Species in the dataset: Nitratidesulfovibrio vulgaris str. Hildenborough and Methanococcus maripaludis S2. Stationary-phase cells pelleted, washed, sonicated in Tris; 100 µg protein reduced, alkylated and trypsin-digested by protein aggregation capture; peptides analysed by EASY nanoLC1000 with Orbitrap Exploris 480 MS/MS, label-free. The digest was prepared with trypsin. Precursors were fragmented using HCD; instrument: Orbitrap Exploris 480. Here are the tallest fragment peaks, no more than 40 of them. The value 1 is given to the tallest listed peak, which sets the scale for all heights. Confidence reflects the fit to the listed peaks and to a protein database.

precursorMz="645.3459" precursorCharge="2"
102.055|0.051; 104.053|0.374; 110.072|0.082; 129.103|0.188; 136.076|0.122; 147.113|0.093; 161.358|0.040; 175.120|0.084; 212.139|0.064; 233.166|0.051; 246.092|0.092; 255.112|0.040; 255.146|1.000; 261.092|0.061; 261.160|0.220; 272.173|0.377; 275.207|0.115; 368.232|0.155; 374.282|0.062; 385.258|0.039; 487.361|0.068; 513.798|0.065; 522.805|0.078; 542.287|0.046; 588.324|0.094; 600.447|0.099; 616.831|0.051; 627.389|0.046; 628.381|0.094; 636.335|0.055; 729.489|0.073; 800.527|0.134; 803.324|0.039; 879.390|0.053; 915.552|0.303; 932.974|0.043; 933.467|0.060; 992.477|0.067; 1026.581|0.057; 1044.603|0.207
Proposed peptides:
1. GGMEDAELLVKK, 99%
Chemical formula: C55H96N14O19S; Matched intensity: 47%; Bonds covered: 11 of 11; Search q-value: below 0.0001; Protein match: Glutamate N-acetyltransferase (argJ, P62065); Protein positions: 84-95; Taxon: Methanococcus maripaludis; Precursor neutral mass: 1288.677 Da
Assignments:
102.055|0.051 = Imm-E; 104.053|0.374 = Imm-M; 110.072|0.082 = ?; 129.103|0.188 = y1-H2O; 136.076|0.122 = ?; 147.113|0.093 = y1; 161.358|0.040 = ?; 175.120|0.084 = ?; 212.139|0.064 = ?; 233.166|0.051 = ?; 246.092|0.092 = b3; 255.112|0.040 = ?; 255.146|1.000 = ?; 261.092|0.061 = internal ME; 261.160|0.220 = ?; 272.173|0.377 = ?; 275.207|0.115 = y2; 368.232|0.155 = ?; 374.282|0.062 = y3; 385.258|0.039 = ?; 487.361|0.068 = y4; 513.798|0.065 = y9-H2O(2+); 522.805|0.078 = y9(2+); 542.287|0.046 = ?; 588.324|0.094 = y10(2+); 600.447|0.099 = y5; 616.831|0.051 = y11(2+); 627.389|0.046 = ?; 628.381|0.094 = ?; 636.335|0.055 = prec-H2O(2+); 729.489|0.073 = y6; 800.527|0.134 = y7; 803.324|0.039 = b8; 879.390|0.053 = ?; 915.552|0.303 = y8; 932.974|0.043 = ?; 933.467|0.060 = ?; 992.477|0.067 = ?; 1026.581|0.057 = y9-H2O; 1044.603|0.207 = y9